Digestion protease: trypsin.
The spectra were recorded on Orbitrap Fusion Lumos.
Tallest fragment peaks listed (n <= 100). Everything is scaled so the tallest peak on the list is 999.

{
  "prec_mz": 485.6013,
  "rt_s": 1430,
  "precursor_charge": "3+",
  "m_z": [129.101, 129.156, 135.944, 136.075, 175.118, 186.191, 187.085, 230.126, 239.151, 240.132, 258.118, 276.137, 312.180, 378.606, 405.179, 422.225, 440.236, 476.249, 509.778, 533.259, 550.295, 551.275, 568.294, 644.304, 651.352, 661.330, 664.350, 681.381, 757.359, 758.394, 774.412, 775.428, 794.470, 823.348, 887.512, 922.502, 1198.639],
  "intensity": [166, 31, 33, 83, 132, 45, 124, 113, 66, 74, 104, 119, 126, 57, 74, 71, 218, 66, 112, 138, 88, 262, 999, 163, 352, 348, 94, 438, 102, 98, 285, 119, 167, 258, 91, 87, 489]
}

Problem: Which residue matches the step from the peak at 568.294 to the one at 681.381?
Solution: The gap amounts to 113.087; the matching residue is leucine or isoleucine (L/I) at residue mass 113.084.

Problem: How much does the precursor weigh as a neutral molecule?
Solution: The neutral mass is 1453.782 Da, from (m/z − 1.00728) × 3.

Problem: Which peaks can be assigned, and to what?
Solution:
y1: 175.118
y2: 312.180
y3: 440.236
y4: 568.294
y5: 681.381
y6: 794.470
y9: 1198.639
b5: 661.330
b6: 774.412
b7: 887.512
y3-18: 422.225
y4-17: 551.275
y4-17^2: 276.137
y5-17: 664.350
b2-18: 239.151
b2-17: 240.132
b5-17: 644.304
QFE internal: 405.179

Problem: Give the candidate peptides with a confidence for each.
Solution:
- KQFEQLIQQHR (0.99)

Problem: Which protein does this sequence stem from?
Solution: 5-demethoxyubiquinone hydroxylase, mitochondrial (Coq7, Q9W3W4), residues 98 to 108.

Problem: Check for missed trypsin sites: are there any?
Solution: No cut occurred after K1, so the count is 1.

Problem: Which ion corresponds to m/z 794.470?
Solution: m/z 794.470 is labelled y6, which refers to the last 6 residues (LIQQHR), charge 1+.

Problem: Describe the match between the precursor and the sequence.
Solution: By calculation the m/z is 485.6003, which means an error of +2.1 ppm.